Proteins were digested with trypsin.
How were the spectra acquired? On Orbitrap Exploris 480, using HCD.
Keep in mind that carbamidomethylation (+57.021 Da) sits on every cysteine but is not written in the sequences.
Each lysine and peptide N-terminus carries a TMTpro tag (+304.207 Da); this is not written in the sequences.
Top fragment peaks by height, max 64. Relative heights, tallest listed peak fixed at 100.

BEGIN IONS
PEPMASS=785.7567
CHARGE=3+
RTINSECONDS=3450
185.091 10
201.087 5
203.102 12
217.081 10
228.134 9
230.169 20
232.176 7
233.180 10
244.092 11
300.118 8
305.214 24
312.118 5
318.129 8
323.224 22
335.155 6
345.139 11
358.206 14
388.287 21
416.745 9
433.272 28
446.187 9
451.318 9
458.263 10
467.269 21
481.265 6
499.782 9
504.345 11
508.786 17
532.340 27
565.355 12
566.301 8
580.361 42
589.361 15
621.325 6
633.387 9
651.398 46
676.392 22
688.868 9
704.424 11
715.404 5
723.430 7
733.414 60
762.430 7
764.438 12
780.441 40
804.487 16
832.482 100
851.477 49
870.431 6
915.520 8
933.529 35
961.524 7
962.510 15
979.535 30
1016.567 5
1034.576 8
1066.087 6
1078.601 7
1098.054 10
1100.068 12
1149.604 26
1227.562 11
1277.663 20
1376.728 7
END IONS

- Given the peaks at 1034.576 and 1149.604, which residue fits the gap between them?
  A residue mass of 115.027, that of aspartate (D), matches the observed gap of 115.028.

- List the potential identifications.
  QVGSGVTTDQVQAEAKE, firm, 99%

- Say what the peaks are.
  185.091 (internal-TT-H2O), 201.087 (internal-AE), 203.102 (internal-TT), 217.081 (internal-TD), 228.134 (internal-QV), 244.092 (internal-DQ), 300.118 (internal-TTD-H2O), 305.214 (intact tag), 318.129 (internal-TTD), 345.139 (internal-TDQ), 433.272 (b1), 446.187 (internal-TTDQ), 481.265 (y6-H2O 2+), 504.345 (a2), 532.340 (b2), 580.361 (y2), 589.361 (b3), 633.387 (y3-H2O), 651.398 (y3), 676.392 (b4), 704.424 (internal-AEAK), 715.404 (b5-H2O), 733.414 (b5), 762.430 (y4-H2O), 780.441 (y4), 804.487 (a6), 832.482 (b6), 851.477 (y5), 915.520 (b7-H2O), 933.529 (b7), 961.524 (y6-H2O), 962.510 (y6-NH3), 979.535 (y6), 1016.567 (b8-H2O), 1034.576 (b8), 1078.601 (y7), 1149.604 (b9), 1277.663 (b10), 1376.728 (b11)

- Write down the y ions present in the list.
  y2, y3, y4, y5, y6 and y7.

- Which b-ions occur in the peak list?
  b1, b2, b3, b4, b5, b6, b7, b8, b9, b10 and b11.

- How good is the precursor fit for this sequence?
  Referenced to the computed m/z of 785.7598, the error is -3.9 ppm.